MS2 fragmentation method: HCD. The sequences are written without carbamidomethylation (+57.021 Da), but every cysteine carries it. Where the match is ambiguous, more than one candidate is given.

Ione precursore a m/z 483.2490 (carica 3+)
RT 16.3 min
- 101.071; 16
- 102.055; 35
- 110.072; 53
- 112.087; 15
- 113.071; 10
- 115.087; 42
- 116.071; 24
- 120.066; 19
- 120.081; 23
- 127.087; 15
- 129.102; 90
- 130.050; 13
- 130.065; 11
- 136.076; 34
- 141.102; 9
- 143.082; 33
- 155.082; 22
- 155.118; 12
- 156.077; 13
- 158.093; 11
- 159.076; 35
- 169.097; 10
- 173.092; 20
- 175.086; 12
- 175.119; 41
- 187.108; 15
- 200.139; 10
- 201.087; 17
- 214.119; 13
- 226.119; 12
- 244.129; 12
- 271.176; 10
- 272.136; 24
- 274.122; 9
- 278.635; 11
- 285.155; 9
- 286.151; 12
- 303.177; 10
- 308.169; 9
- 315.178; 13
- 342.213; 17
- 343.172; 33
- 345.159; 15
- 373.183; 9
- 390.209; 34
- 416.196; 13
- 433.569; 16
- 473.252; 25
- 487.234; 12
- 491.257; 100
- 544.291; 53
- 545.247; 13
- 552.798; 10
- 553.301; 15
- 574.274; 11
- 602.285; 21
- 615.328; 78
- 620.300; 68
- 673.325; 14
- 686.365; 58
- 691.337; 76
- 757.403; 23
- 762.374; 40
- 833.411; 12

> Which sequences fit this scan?
KAAAMAAAAAETSQR (firm)

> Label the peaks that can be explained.
y4 at 491.257, b7 at 615.328, y6 at 691.337, y5 at 620.300, b8 at 686.365, b6 at 544.291, internal AA-CO at 115.087, y1 at 175.119, y7 at 762.374, imm(E) at 102.055, y3 at 390.209, internal AA at 143.082, b5 at 473.252, b9 at 757.403, y5-H2O at 602.285, internal AE-CO at 173.092, b4 at 342.213, internal AE at 201.087, imm(Q) at 101.071, imm(R-NH3) at 112.087, b3-H2O++ at 127.087, internal AAAM at 345.159, y6-H2O at 673.325, internal AAA at 214.119, y8 at 833.411, y2-NH3 at 286.151, y1-NH3 at 158.093, b2 at 200.139, y2 at 303.177, b3 at 271.176, y3-NH3 at 373.183, b7++ at 308.169, internal AAAA at 285.155, internal AAM at 274.122

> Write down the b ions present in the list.
b2, b3, b4, b5, b6, b7, b8 and b9.

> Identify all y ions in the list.
y1, y2, y3, y4, y5, y6, y7 and y8.